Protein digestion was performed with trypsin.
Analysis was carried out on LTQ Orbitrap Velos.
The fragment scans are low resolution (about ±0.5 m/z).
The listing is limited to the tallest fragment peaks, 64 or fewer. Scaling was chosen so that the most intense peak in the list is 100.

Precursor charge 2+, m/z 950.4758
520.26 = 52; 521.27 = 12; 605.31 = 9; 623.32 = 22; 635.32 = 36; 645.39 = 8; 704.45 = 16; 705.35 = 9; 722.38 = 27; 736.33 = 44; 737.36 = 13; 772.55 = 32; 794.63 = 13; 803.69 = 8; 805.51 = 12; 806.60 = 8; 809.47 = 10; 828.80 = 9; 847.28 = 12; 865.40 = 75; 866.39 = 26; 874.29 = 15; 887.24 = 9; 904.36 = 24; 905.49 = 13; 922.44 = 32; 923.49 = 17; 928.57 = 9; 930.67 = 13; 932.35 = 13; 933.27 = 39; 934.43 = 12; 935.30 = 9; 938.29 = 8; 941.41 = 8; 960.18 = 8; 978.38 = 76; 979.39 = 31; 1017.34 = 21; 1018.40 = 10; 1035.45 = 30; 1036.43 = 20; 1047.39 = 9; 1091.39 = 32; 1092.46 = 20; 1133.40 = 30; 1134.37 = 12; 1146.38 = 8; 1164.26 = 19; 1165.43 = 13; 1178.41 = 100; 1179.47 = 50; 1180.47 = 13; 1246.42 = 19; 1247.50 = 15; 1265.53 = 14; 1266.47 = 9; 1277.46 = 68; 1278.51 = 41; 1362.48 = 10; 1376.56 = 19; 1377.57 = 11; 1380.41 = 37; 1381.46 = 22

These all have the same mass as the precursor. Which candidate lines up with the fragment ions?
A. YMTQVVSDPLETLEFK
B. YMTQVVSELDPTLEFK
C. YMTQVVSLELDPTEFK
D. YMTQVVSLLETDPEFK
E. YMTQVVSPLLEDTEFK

Choice D, YMTQVVSLLETDPEFK. Match counts for b and y ions: 9 for A, 9 for B, 12 for C, 18 for D and 8 for E.

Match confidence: 99%
Peaks accounted for: y4 520.26, y4+i 521.27, b5-H2O 605.31, b5 623.32, y5 635.32, b6-H2O 704.45, b6 722.38, y6 736.33, y6+i 737.36, y14(2+) 803.69, b7 809.47, y7-H2O 847.28, y7 865.40, y7+i 866.39, b8-H2O 904.36, b8-H2O+i 905.49, b8 922.44, b8+i 923.49, precursor-H2O(2+) 941.41, y8 978.38, y8+i 979.39, b9 1035.45, b9+i 1036.43, y9 1091.39, y9+i 1092.46, y10 1178.41, y10+i 1179.47, b11 1265.53, b11+i 1266.47, y11 1277.46, y11+i 1278.51, y12 1376.56, y12+i 1377.57, b12 1380.41, b12+i 1381.46